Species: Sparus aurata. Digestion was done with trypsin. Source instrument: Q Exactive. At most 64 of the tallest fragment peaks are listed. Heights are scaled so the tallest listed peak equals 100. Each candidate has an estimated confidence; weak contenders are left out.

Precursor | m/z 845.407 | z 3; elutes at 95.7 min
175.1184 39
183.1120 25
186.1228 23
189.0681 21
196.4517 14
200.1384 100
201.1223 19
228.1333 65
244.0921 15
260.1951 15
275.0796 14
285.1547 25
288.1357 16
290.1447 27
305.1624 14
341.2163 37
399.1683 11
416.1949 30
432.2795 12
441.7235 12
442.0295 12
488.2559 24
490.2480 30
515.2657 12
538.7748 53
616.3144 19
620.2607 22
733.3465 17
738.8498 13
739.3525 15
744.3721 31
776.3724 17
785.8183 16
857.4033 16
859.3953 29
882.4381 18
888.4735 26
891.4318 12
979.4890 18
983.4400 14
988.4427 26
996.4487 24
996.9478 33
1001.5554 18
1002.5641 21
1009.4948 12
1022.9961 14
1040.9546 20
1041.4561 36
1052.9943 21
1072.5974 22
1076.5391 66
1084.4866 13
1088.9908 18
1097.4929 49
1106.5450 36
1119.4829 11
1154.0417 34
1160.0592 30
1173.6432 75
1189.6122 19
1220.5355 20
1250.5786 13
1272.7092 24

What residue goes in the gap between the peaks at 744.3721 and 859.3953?
The match is aspartate (D): gap 115.0232, residue mass 115.0269.

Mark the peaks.
y1 +R (175.1184), y4 +GQQ (488.2559), y5 +Q (616.3144), y6 +Q (744.3721), y7 +D (859.3953), y8 +E (988.4427), y9 +M (1119.4829), y10 +T (1220.5355), y16²⁺ (983.4400), y17²⁺ +D (1040.9546), y18²⁺ +I (1097.4929), y19²⁺ +L (1154.0417), b2 +NL (228.1333), b3 +L (341.2163), y18-NH3²⁺ (1088.9908), a2 (200.1384), y17²⁺ iso1 (1041.4561)

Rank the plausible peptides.
NLLIDNNRDFVTMEDQQGQQR [99%]
Further peaks fit a co-eluting peptide: GLNIGPDTEGTAGFEPPPEQQQPR [z=3] - b3 (285.1547), y7 (882.4381), y8 (979.4890), y9 (1076.5391)